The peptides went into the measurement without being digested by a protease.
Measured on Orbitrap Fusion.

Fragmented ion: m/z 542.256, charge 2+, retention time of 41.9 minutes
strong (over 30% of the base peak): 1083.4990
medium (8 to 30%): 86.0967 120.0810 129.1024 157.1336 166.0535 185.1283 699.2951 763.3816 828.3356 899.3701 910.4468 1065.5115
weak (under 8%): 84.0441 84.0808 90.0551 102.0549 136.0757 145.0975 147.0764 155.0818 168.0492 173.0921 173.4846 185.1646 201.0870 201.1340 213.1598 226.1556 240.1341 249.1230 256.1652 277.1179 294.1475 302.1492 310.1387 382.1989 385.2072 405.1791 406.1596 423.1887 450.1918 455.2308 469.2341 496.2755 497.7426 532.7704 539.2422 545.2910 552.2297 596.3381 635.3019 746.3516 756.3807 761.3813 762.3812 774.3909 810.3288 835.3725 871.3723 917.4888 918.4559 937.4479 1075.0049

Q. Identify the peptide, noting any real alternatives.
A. ALAEFEEKM[Oxidation]
Estimated probability: 0.99

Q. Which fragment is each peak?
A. 84.0441 immonium E-H2O, 84.0808 immonium K-NH3, 86.0967 immonium L/I, 102.0549 immonium E, 120.0810 immonium F, 157.1336 a2, 166.0535 y1, 185.1283 b2, 256.1652 b3, 277.1179 y2-NH3, 294.1475 y2, 385.2072 b4, 405.1791 y3-H2O, 406.1596 y3-NH3, 423.1887 y3, 450.1918 y7++, 552.2297 y4, 635.3019 y5-CH4SO, 699.2951 y5, 810.3288 y6-H2O, 828.3356 y6, 899.3701 y7, 918.4559 b8, 1083.4990 precursor
Apparently also in the isolation window: LVSSSATQYGA [z=2] - 90.0551 y1, 147.0764 y2, 213.1598 b2, 310.1387 y3, 539.2422 y5, 545.2910 b6, 774.3909 b8, 871.3723 y9